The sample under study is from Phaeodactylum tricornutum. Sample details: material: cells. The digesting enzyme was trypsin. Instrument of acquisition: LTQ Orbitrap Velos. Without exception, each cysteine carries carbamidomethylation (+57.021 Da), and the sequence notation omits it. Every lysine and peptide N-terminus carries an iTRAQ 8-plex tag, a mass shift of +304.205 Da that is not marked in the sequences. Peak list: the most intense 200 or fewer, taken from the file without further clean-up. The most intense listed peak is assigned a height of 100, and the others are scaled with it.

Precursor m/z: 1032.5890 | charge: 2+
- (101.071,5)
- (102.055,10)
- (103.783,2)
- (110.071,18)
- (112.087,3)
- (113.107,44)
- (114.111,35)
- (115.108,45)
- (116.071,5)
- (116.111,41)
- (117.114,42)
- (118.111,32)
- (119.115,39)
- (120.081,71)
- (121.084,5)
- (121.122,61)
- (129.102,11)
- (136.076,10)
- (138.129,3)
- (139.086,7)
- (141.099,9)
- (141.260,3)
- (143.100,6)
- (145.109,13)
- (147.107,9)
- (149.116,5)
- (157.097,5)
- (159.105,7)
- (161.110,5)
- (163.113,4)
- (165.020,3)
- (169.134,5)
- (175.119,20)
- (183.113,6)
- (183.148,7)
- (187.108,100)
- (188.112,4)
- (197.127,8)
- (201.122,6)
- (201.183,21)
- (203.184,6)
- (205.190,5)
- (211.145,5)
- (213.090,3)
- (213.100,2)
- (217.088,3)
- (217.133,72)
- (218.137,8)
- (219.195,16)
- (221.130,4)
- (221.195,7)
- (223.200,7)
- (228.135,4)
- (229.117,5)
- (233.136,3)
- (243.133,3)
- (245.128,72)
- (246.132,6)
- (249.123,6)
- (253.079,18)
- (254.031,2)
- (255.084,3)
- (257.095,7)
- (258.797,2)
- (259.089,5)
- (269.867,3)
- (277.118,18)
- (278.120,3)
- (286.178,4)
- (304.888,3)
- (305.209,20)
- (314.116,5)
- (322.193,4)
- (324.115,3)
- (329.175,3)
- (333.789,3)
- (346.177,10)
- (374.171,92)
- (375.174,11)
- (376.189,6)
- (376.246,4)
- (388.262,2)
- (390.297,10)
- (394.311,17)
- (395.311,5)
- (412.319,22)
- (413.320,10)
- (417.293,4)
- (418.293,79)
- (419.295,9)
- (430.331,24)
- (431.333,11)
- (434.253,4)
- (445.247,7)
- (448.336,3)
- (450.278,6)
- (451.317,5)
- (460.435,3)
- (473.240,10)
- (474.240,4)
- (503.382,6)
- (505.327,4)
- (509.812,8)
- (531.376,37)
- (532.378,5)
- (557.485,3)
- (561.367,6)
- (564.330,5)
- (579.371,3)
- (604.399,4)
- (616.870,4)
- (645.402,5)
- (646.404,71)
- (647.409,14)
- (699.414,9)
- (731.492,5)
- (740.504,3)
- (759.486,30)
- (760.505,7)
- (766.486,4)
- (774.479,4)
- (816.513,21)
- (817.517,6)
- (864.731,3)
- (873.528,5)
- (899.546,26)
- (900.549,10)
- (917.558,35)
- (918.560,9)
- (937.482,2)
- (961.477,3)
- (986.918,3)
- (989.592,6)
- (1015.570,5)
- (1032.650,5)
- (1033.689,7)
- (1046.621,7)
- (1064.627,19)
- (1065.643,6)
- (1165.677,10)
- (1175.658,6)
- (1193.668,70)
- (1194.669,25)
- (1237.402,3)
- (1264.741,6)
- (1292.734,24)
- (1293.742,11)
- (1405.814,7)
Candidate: LIDLGTFEVIPFEVPA (99%)
PTMs: only the fixed ones
Explained intensity: 68%
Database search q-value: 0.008
Protein match: GLNA, glutamine synthase (GLNA, B7G6Q6)
Protein's organism: Phaeodactylum tricornutum
Observed mass: 2063.163 Da
Cleavage: one end was not made by the enzyme
Order not fixed by the main ion series: P11-E13, P15-A16
Labelled peaks: 102.06 = immonium E, 113.11 = reporter ion, 114.11 = reporter ion, 115.11 = reporter ion, 116.11 = reporter ion, 117.11 = reporter ion, 118.11 = reporter ion, 119.12 = reporter ion, 121.12 = reporter ion, 169.13 = internal VP-CO, 183.15 = internal IP-CO, 187.11 = y2, 188.11 = y2 isotope, 197.13 = internal VP, 201.12 = internal ID-CO, 211.15 = internal IP, 217.13 = internal PF-CO, 218.14 = internal PF-CO isotope, 229.12 = internal ID, 245.13 = internal PF, 246.13 = internal PF isotope, 249.12 = internal TF, 277.12 = internal FE, 278.12 = internal FE isotope, 286.18 = y3, 305.21 = tag ion, 374.17 = internal PFE, 375.17 = internal PFE isotope, 390.30 = a1, 418.29 = b1, 419.30 = b1 isotope, 473.24 = internal PFEV, 474.24 = internal PFEV isotope, 503.38 = a2, 531.38 = b2, 532.38 = b2 isotope, 646.40 = b3, 647.41 = b3 isotope, 731.49 = a4, 759.49 = b4, 816.51 = b5, 817.52 = b5 isotope, 899.55 = b6-H2O, 900.55 = b6-H2O isotope, 917.56 = b6, 918.56 = b6 isotope, 1046.62 = b7-H2O, 1064.63 = b7, 1165.68 = a8, 1175.66 = b8-H2O, 1193.67 = b8, 1194.67 = b8 isotope, 1264.74 = a9, 1292.73 = b9, 1293.74 = b9 isotope, 1405.81 = b10